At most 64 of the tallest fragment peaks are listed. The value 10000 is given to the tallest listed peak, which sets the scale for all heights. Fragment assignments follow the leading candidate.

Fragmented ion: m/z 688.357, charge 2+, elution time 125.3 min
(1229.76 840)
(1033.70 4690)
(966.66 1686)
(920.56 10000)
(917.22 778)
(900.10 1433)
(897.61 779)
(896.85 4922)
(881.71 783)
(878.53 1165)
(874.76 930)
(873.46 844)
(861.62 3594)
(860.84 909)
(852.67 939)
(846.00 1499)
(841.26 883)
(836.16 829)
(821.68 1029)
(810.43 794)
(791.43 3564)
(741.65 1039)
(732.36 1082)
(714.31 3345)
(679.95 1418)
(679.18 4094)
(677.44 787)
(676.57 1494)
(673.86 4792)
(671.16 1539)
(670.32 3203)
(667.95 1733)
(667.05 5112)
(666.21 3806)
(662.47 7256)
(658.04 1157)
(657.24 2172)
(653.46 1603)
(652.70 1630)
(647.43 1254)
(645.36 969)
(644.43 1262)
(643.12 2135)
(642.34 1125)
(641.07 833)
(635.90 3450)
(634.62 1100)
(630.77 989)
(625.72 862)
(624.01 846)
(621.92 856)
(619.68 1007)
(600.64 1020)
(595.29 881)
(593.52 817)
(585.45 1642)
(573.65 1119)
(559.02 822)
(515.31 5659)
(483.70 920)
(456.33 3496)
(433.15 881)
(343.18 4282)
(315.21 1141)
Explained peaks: a3 315.21 | b3 343.18 | b4 456.33 | y5 515.31 | b5 585.45 | y6-H2O 644.43 | y6 662.47 | precursor-H2O^2+ 679.18 | b6 714.31 | y7 791.43 | b7 861.62 | y8 920.56 | y9 1033.70 | b11 1229.76
Putative IDs:
1. (+43.01)-GEIIEEFPASLK (good, 85%)
Formula: C62H98N14O21
Bond coverage: 6 of 11
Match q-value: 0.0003
From protein: Adenylosuccinate synthetase (purA, P29726)
Residues: 350-361
Stretches of unproven order: G1-I3, P8-L11

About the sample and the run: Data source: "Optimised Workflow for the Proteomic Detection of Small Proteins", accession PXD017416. Derived from Bacillus subtilis subsp. subtilis str. 168. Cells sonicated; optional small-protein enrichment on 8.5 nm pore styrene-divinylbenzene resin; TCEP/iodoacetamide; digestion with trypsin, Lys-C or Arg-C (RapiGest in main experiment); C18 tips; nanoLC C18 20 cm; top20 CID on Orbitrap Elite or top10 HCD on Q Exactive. Digestion of the proteins employed trypsin. Which fragmentation method? CID. The fragment scans are low resolution (about ±0.5 m/z).